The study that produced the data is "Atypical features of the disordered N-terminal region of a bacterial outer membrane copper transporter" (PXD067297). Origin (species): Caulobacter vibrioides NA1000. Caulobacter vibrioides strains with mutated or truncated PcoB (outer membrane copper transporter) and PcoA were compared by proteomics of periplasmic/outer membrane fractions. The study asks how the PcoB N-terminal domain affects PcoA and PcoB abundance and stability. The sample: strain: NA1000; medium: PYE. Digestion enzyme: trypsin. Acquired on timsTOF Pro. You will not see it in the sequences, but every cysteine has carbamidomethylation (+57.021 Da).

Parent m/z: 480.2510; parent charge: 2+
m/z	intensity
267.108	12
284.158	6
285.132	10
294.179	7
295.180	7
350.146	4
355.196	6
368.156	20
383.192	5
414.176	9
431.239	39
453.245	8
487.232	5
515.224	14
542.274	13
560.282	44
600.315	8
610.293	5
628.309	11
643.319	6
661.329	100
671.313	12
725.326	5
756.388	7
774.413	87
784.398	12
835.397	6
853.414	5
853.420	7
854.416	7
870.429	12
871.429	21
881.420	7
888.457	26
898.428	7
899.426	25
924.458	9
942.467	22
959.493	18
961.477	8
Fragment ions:
y2 +FK: 294.18
y3 +H: 431.24
y4 +E: 560.28
y5 +T: 661.33
y6 +L: 774.41
y7 +N: 888.46
y4-H2O: 542.27
y5-H2O: 643.32
y7-NH3: 871.43
b4-NH3: 383.19
parent: 959.49
internal EH: 267.11
internal HF: 285.13
internal TEH-H2O: 350.15
internal TEH: 368.16
internal EHF: 414.18
internal TEHF: 515.22
ID: ANLTEHFK (prob. 0.99)
PTMs: none | Share of listed intensity explained: 68% | Bonds covered: 6 of 7 | Protein's organism: Caulobacter vibrioides | Measured neutral mass: 958.487 Da | Peptide ends: one end was not made by the enzyme | Order not fixed by the main ion series: F7-K8